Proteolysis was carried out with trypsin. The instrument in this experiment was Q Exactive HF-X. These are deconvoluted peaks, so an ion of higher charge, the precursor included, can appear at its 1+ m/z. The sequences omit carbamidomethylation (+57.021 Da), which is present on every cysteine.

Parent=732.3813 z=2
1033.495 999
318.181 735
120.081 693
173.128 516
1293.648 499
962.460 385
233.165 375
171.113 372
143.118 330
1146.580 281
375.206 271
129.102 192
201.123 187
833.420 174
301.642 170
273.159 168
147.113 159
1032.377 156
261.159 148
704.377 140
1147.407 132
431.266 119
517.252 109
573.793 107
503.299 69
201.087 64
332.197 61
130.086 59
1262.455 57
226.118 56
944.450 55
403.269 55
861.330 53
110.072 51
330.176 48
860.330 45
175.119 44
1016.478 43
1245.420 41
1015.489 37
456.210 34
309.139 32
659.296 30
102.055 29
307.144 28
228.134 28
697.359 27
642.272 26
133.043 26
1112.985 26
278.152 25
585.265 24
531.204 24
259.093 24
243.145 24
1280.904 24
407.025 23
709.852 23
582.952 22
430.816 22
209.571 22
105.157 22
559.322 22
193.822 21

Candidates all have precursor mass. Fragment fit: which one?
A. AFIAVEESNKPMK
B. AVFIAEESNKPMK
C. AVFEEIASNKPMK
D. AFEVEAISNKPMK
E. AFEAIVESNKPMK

Choose B, AVFIAEESNKPMK. Matching b and y ions: 8 for A, 15 for B, 10 for C, 5 for D and 6 for E.

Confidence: 99%
Identified fragments:
- 147.113: y1
- 278.152: y2
- 375.206: y3
- 503.299: y4
- 704.377: y6
- 833.420: y7
- 962.460: y8
- 1033.495: y9
- 517.252: y9²⁺
- 1146.580: y10
- 573.793: y10²⁺
- 1293.648: y11
- 171.113: b2
- 318.181: b3
- 431.266: b4
- 129.102: y1-H2O
- 130.086: y1-NH3
- 1015.489: y9-H2O
- 1016.478: y9-NH3
- 143.118: a2
- 403.269: a4
- 201.087: AE internal
- 233.165: FI-CO internal
- 243.145: NK internal
- 259.093: EE internal
- 261.159: FI internal
- 330.176: SNK internal
- 332.197: FIA internal
- 102.055: imm(E)
- 120.081: imm(F)